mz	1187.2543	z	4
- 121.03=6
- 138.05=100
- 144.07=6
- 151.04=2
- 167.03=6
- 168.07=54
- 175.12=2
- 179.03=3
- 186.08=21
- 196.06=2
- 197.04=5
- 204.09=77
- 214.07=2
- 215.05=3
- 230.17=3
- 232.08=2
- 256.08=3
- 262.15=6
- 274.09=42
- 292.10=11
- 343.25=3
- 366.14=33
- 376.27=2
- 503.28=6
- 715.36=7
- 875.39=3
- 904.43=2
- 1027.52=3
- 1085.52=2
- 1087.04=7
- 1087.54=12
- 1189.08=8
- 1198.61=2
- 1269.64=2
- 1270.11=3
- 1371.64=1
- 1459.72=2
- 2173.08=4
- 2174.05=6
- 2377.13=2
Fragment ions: no ion series assigned
Likeliest peptide: no peptide assigned
Precursor neutral mass: 4744.988 Da

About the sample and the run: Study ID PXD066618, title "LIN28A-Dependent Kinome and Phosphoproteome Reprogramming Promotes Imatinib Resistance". The sample originates from Homo sapiens. enzyme=trypsin. Instrument and fragmentation method: Q Exactive Plus, HCD.